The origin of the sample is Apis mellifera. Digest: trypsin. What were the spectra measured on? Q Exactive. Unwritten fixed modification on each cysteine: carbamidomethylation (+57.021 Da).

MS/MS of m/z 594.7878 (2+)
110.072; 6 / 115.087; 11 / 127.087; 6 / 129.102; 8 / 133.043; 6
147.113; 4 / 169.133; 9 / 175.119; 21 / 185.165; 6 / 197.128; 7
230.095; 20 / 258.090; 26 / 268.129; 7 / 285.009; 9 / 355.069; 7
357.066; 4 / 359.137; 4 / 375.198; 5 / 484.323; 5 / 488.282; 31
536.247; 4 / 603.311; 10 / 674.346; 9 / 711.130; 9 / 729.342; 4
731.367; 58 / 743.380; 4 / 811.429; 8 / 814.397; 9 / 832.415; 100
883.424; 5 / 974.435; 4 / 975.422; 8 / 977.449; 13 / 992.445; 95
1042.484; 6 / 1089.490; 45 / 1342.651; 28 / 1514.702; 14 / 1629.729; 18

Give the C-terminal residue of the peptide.
Arginine [R].

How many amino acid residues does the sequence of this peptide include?
Number of residues: 11.

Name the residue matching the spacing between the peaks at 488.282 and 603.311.
The spacing comes out at 115.029. That corresponds to aspartate (D), residue mass 115.027.

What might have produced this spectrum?
VPCTGADLAER - 99%

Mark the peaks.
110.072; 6 unknown / 115.087; 11 unknown / 127.087; 6 unknown / 129.102; 8 unknown / 133.043; 6 imm. C(cam)
147.113; 4 unknown / 169.133; 9 a2 / 175.119; 21 y1 / 185.165; 6 unknown / 197.128; 7 b2
230.095; 20 int(PC-28) / 258.090; 26 int(PC) / 268.129; 7 unknown / 285.009; 9 unknown / 355.069; 7 unknown
357.066; 4 unknown / 359.137; 4 int(PCT) / 375.198; 5 y3 / 484.323; 5 unknown / 488.282; 31 y4
536.247; 4 y10-18^2+ / 603.311; 10 y5 / 674.346; 9 y6 / 711.130; 9 unknown / 729.342; 4 unknown
731.367; 58 y7 / 743.380; 4 unknown / 811.429; 8 unknown / 814.397; 9 y8-18 / 832.415; 100 y8
883.424; 5 unknown / 974.435; 4 y9-18 / 975.422; 8 y9-17 / 977.449; 13 unknown / 992.445; 95 y9
1042.484; 6 unknown / 1089.490; 45 y10 / 1342.651; 28 unknown / 1514.702; 14 unknown / 1629.729; 18 unknown

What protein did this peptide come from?
Filamin-like isoform X1 (LOC409697, A0A7M7L0I8), residues 2300 to 2310.